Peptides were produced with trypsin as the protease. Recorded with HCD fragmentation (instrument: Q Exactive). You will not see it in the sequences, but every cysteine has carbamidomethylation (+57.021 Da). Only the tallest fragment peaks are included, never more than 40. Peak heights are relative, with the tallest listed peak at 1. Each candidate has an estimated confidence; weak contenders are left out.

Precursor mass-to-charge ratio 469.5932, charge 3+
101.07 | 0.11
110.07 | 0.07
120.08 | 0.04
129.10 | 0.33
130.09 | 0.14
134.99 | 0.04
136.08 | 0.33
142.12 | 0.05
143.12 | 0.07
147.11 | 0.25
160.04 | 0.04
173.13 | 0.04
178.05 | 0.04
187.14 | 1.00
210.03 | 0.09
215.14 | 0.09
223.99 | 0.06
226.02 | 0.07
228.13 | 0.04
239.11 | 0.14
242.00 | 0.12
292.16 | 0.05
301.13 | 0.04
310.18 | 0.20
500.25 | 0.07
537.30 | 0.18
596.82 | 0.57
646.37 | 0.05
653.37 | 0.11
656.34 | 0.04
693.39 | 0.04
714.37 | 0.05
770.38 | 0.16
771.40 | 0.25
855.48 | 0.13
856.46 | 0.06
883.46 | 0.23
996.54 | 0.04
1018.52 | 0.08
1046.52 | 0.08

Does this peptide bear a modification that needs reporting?
No reportable modification.

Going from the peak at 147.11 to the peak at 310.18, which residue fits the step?
Gap 163.07: tyrosine (Y), residue mass 163.06.

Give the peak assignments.
129.10: y1-H2O+
130.09: y1-NH3+
136.08: Imm-Y
147.11: y1+
187.14: a2+
215.14: b2+
228.13: internal GGL
292.16: y2-H2O+
310.18: y2+
500.25: internal VRED
537.30: y5+
596.82: y11++
653.37: y12++
693.39: y7+
771.40: b7+

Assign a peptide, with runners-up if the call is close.
1) TIVREDGVGGLYK, probability 99%

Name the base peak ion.
That's a2+ at m/z 187.14, in other words the first 2 residues (TI), charge 1+, minus CO.